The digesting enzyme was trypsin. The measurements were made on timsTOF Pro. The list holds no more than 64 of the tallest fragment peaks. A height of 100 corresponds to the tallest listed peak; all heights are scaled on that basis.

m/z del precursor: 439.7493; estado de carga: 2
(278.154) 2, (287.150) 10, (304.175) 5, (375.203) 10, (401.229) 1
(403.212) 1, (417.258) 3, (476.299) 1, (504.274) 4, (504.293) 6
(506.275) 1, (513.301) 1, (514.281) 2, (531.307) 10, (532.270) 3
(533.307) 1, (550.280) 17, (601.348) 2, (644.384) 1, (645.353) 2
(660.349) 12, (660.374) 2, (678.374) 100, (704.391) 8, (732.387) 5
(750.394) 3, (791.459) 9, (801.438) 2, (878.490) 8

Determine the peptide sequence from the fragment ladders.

The precursor at m/z 439.7493, charge 2+, has a neutral mass of 877.484 Da.

y ions, from the C-terminus, starting at water plus a proton (19.018):
y2 278.154: +259.136 = a gap consistent with K + M
y3 375.203: +97.049 = P
y4 531.307: +156.104 = R
y5 678.374: +147.067 = F
y6 791.459: +113.085 = L/I
Subtracting the last y ion from MH+: 87.03 = S

b ladder (N-terminus first), start = proton (1.007):
b? 504.293: +503.286 = a stretch of undetermined residues
b? 601.348: +97.055 = P
b? 732.387: +131.039 = M
Difference between MH+ less water and the last b ion: 128.09 = K

The matched sequence, SIFRPMK, has a theoretical mass of 877.484 Da. Caveat: nothing in these steps tells L from I.

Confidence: 0.99
Annotation: 278.154 [y2] | 304.175 [FR internal] | 375.203 [y3] | 401.229 [FRP internal] | 417.258 [IFR internal] | 476.299 [a4] | 504.293 [b4] | 514.281 [y4-NH3] | 531.307 [y4] | 532.270 [FRPM internal] | 601.348 [b5] | 678.374 [y5] | 704.391 [a6] | 732.387 [b6] | 791.459 [y6] | 878.490 [p]